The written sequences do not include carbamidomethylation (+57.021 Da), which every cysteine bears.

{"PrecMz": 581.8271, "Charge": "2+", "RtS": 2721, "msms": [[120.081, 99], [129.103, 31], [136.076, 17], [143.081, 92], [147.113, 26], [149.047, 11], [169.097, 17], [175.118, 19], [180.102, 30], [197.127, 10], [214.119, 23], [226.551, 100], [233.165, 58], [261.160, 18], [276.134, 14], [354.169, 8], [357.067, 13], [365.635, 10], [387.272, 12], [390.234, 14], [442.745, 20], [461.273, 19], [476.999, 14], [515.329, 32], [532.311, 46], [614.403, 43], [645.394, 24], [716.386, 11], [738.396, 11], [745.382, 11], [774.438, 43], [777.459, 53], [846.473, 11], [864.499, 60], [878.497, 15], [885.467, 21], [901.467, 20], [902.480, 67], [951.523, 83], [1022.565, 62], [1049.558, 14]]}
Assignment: IFQEIAASGVK - 0.99
Chemical formula: C53H87N13O16; From protein: CCT-theta (FOMPIDRAFT_1143744, S8FW55); Protein positions: 279-289; Order taken from the database: S8-V10
Fragment ions:
F immonium: 120.081
y1-18: 129.103
y1: 147.113
a2: 233.165
b2: 261.160
y4: 390.234
y9-18^2: 442.745
y5: 461.273
y6: 532.311
y7: 645.394
y8: 774.438
y9-17: 885.467
y10: 1049.558
Likely co-fragmented peptide: AAASSYVQLVR, charge 2, m/z 582.82; its peaks: b2 143.081, y1 175.118, b3 214.119, y3 387.272, y4 515.329, y5 614.403, y6 777.459, y7 864.499, y8 951.523, y9 1022.565

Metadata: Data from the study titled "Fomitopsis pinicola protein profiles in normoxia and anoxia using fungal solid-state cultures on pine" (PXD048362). Source organism: Fomitopsis pinicola. Peptides were generated by digestion with trypsin. Run on Orbitrap Exploris 480.